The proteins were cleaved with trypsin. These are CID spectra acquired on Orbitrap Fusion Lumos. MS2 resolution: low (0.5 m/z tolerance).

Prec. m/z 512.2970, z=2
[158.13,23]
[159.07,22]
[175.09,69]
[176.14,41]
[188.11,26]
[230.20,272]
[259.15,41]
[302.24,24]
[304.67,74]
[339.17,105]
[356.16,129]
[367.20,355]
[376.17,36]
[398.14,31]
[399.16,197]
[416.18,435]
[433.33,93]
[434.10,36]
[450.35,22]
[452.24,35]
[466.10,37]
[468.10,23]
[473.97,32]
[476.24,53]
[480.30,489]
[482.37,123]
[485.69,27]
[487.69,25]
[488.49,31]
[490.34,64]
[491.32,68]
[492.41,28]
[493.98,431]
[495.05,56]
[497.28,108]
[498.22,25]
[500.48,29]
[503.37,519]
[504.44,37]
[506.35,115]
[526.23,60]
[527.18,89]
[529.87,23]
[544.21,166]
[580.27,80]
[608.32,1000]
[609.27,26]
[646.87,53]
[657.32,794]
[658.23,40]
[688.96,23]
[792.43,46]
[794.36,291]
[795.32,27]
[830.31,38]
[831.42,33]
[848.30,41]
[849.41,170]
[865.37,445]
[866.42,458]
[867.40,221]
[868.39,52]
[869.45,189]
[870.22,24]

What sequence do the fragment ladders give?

Taking the precursor at m/z 512.2970 with its charge of 2+, we get a neutral mass of 1022.579 Da.

In the y series, reading runs from the C-terminus and begins at water plus a proton (19.018):
y1 175.09: +156.07 = R
y 416.18: +241.09 = possibly L/I + Q
y 544.21: +128.03 = Q
y 657.32: +113.11 = L/I
MH+ minus the last y ion: 366.27 = H with the terminal +229.16

b series | from N-terminus | start H+ (1.007):
b1 367.20: +366.19 = H with the terminal +229.16
b2 480.30: +113.10 = L/I
b3 608.32: +128.02 = Q
b5 792.43: +184.11 = possibly A + L/I, or P + S
b6 849.41: +56.98 = G
The gap from the last b ion to the whole peptide (MH+, less water) is 156.17, which corresponds to R

Combined: [TMT6plex]-HLQ<gap 184.11>GR. These steps give only the mass of each gap. Mass does not tell L from I, so L stands for either.

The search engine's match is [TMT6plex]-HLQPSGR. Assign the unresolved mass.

Gap 184.11 -> PS (184.085)
Its calculated mass is 1022.582 Da, and the precursor gives 1022.579.

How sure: fairly confident
Annotation:
158.13,y1-NH3+
175.09,y1+
339.17,a1+
367.20,b1+
398.14,y4-H2O+
399.16,y4-NH3+
416.18,y4+
452.24,a2+
480.30,b2+
503.37,precursor-H2O++
526.23,y5-H2O+
527.18,y5-NH3+
544.21,y5+
580.27,a3+
608.32,b3+
609.27,b3+ isotope
657.32,y6+
658.23,y6+ isotope
792.43,b5+
849.41,b6+